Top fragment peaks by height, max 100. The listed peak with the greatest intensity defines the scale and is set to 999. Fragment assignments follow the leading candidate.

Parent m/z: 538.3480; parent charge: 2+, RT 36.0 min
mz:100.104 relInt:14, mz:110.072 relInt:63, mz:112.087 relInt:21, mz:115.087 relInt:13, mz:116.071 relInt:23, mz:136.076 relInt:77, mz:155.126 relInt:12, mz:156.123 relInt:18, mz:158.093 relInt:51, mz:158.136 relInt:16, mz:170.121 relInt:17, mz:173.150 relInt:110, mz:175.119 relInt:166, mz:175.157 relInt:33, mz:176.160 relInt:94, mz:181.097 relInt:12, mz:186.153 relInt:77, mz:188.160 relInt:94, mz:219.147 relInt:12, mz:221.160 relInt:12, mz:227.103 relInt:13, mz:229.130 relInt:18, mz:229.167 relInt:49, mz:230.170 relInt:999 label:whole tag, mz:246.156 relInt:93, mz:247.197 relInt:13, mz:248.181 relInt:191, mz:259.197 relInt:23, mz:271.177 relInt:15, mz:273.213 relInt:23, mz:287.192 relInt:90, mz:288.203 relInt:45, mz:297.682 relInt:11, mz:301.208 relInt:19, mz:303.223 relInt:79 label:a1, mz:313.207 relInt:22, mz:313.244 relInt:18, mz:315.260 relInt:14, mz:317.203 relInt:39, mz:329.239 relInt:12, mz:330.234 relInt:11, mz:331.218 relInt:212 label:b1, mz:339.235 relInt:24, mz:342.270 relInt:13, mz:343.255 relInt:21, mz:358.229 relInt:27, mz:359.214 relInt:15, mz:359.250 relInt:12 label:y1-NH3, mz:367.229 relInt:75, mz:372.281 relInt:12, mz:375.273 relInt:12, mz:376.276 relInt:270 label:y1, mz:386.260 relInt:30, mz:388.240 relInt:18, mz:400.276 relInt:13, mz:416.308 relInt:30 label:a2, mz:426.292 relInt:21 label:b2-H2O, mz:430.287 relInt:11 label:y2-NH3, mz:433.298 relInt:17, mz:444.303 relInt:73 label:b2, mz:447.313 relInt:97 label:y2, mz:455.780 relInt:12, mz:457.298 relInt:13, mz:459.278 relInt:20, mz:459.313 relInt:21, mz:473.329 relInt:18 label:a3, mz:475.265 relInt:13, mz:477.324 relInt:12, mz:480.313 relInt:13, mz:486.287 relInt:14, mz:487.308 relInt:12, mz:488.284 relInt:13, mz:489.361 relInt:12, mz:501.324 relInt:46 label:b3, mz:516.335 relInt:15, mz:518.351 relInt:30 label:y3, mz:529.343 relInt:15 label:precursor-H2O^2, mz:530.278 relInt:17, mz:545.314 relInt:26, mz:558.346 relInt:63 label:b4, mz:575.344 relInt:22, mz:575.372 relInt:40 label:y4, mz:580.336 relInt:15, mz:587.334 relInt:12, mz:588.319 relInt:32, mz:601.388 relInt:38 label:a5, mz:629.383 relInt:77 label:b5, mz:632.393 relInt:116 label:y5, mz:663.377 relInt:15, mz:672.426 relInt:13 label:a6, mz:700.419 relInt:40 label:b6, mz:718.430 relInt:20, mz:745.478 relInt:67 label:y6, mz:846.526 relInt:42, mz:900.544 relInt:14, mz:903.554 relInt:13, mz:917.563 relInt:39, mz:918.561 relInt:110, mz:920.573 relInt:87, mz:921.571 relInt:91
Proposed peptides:
1. [TMT6plex]-TLGGAAK[TMT6plex] (tentative)
2. [TMT6plex]-TIGGAAK[TMT6plex] (tentative)
I/L variants: identical fragment masses.

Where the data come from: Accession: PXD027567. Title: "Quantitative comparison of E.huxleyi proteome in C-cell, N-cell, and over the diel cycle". Sample source (organism): Emiliania huxleyi. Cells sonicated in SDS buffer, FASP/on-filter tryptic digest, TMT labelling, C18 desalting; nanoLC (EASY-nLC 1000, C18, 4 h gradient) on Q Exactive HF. Digestion of the proteins employed trypsin. Which instrument and fragmentation? Q Exactive HF and HCD.